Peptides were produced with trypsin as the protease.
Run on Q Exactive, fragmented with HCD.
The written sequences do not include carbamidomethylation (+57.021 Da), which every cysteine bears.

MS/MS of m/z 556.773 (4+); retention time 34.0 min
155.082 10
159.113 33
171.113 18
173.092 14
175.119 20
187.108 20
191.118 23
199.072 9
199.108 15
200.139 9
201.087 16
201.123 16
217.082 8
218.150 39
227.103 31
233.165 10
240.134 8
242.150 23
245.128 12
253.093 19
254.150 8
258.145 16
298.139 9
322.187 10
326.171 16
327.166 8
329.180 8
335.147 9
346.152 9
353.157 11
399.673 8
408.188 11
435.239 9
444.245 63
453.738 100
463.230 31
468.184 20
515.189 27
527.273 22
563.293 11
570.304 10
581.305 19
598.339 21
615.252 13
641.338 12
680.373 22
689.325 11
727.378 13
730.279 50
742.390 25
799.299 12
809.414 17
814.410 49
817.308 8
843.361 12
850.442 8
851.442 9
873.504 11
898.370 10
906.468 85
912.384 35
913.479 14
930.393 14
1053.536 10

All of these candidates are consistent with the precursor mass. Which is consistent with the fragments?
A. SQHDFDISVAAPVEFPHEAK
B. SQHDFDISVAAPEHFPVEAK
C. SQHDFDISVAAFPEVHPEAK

Chosen: C (SQHDFDISVAAFPEVHPEAK). Compare the matched b and y ions: 10 for A, 9 for B and 15 for C.

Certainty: secure
Fragment ions: 218.150 y2 | 444.245 y4 | 581.305 y5 | 680.373 y6 | 809.414 y7 | 906.468 y8 | 453.738 y8^2+ | 1053.536 y9 | 527.273 y9^2+ | 353.157 b3 | 468.184 b4 | 615.252 b5 | 730.279 b6 | 843.361 b7 | 930.393 b8 | 200.139 y2-18 | 201.123 y2-17 | 329.180 y3-18 | 563.293 y5-18 | 199.072 b2-17 | 335.147 b3-18 | 912.384 b8-18 | 159.113 internal-SV-28 | 171.113 internal-VA | 173.092 internal-EA-28 | 187.108 internal-SV | 199.108 internal-PE-28 | 201.087 internal-EA | 227.103 internal-PE | 240.134 internal-SVA-18 | 242.150 internal-VAA | 245.128 internal-FP | 253.093 internal-HD | 258.145 internal-SVA | 298.139 internal-PEA | 326.171 internal-PEV | 463.230 internal-PEVH | 515.189 internal-HDFD | 689.325 internal-PEVHPE